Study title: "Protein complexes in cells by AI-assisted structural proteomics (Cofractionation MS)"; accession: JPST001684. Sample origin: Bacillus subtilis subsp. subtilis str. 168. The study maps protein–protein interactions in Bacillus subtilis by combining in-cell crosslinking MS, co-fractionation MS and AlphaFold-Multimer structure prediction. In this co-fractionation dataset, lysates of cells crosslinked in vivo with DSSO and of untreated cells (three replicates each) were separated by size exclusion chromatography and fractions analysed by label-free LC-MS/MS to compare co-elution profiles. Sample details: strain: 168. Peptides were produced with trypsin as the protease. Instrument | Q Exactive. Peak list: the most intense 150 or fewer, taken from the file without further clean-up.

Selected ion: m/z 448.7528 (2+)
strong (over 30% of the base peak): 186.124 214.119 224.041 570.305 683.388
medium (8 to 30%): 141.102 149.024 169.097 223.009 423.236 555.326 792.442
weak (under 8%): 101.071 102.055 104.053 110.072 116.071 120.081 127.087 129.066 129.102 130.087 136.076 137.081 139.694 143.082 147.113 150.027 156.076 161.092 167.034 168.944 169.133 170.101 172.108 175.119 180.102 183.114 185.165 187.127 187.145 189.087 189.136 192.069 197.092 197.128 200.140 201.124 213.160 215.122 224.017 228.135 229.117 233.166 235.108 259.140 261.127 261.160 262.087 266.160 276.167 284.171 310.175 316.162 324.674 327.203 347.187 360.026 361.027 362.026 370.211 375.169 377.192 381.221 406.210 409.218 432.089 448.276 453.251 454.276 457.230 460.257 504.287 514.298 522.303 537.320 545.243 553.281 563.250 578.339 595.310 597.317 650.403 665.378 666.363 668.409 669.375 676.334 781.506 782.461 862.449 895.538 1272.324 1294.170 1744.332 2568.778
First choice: NVLFFSR(me) [probable]
Chemical formula: C43H65N11O10; Calculated mass: 895.4916 Da; Backbone bonds with an ion: 6 of 6; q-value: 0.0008; Source protein: Beta sliding clamp (dnaN, P05649); Organism: Bacillus subtilis; Observed mass: 895.491 Da; Order taken from the database: none
Assignments: 120.081 [imm. F]; 172.108 [y1-NH3]; 185.165 [internal VL-CO]; 186.124 [a2]; 187.127 [a2 isotope]; 189.136 [y1]; 197.092 [b2-NH3]; 213.160 [internal VL]; 214.119 [b2]; 215.122 [b2 isotope]; 233.166 [internal LF-CO]; 235.108 [internal FS]; 259.140 [y2-NH3]; 261.160 [internal LF]; 276.167 [y2]; 310.175 [b3-NH3]; 327.203 [b3]; 406.210 [y3-NH3]; 423.236 [y3]; 553.281 [y4-NH3]; 570.305 [y4]; 665.378 [y5-H2O]; 666.363 [y5-NH3]; 683.388 [y5]; 782.461 [y6]